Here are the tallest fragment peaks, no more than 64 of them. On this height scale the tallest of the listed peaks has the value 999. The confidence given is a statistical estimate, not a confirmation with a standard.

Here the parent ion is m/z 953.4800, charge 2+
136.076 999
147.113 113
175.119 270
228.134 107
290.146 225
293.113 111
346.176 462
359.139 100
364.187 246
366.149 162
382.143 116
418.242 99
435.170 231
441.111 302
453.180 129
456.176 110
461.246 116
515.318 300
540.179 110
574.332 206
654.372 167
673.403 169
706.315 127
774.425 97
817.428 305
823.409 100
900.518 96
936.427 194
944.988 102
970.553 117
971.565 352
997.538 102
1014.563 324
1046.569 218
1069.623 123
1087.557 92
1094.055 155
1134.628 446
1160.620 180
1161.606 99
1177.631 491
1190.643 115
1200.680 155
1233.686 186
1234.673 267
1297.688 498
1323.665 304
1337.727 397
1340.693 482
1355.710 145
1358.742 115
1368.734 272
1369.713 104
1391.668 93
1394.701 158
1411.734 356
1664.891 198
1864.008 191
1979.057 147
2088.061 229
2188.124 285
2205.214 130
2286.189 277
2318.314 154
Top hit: LSYMAYYNNLVLK[+43.0058]DR
Estimated probability: 90%
PTMs: carbamylation on K13; Formula: C86H132N22O25S; Calculated monoisotopic mass: 1904.9455 Da; Precursor error: -0.0 ppm; Explained intensity: 40%; Cleavages seen: 11 of 14; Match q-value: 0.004; Species: Nematostella vectensis; Observed mass: 1904.945 Da; Order not shown by the fragments: L1-Y3, N9-L10
Annotation:
* 136.08 = Imm-Y
* 175.12 = y1
* 290.15 = y2
* 346.18 = b3-18
* 364.19 = b3
* 366.15 = internal YMA
* 382.14 = internal SYM
* 453.18 = internal SYMA
* 461.25 = y3
* 574.33 = y4
* 673.40 = y5
* 900.52 = y7
* 997.54 = y8-17
* 1014.56 = y8
* 1160.62 = y9-17
* 1177.63 = y9
* 1323.67 = y10-17
* 1340.69 = y10
* 1394.70 = y11-17
* 1411.73 = y11

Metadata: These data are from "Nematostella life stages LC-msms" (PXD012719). The sample was taken from Nematostella vectensis. Cleaved with trypsin. Analysis was carried out on Q Exactive. Where isotope peaks gave a fragment's charge, it was converted to its singly charged m/z.